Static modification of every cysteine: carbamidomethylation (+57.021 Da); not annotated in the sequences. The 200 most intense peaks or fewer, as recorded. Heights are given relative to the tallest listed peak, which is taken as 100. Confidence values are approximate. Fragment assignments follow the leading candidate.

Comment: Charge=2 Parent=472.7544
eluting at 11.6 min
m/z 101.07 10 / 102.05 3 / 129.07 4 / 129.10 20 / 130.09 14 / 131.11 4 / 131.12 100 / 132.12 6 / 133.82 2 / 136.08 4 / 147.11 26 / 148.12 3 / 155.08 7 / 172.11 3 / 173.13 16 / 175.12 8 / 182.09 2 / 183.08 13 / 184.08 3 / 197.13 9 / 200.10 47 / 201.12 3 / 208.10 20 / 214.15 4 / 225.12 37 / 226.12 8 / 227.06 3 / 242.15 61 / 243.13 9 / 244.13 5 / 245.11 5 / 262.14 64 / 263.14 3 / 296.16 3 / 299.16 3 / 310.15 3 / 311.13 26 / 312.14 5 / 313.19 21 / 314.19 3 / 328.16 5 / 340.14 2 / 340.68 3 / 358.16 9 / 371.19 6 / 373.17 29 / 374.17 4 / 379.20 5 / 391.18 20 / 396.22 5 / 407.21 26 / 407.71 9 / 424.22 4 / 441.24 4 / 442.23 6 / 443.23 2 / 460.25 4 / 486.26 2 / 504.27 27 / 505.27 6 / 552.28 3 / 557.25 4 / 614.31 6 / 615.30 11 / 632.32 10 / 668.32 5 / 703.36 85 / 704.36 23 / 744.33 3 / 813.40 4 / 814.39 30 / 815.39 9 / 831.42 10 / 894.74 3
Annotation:
y6+	703.36
y2+	262.14
b2+	242.15
int(QA)	200.10
b2-NH3+	225.12
y7-NH3+	814.39
y3-H2O+	373.17
y4+	504.27
y7-H2O++	407.21
y1+	147.11
y6+ iso1	704.36
b3+	313.19
y1-H2O+	129.10
y3+	391.18
y1-NH3+	130.09
y5-NH3+	615.30
immonium Q	101.07
y7+	831.42
y5+	632.32
int(LED)	358.16
y7-H2O++ iso1	407.71
int(LE)	243.13
y4+ iso1	505.27
int(QLE)	371.19
y5-H2O+	614.31
int(AQLE)	442.23
y2-NH3+	245.11
int(QAQ)	328.16
y2-H2O+	244.13
a2+	214.15
b4+	441.24
y7-H2O+	813.40
b4-NH3+	424.22
y3-H2O+ iso1	374.17
y2+ iso1	263.14
b3+ iso1	314.19
b3-NH3+	296.16
immonium E	102.05
y1+ iso1	148.12
int(QA-CO)	172.11
int(AQLE) iso1	443.23
y4-H2O+	486.26
Top candidate: LQAQLEDK 0.99
PTMs: none; Calculated monoisotopic mass: 943.4975 Da; Bonds covered: 7 of 7; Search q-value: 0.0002; Protein match: Leucine-rich repeat-containing protein DDB_G0290503 isoform X1 (LOC106569441, A0ABM3CUI0); Residues: 141-148

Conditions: Sample: Salmo salar. Conditions of this sample: material: blood serum. The peptides result from digestion with trypsin. Which instrument and fragmentation? Q Exactive and HCD.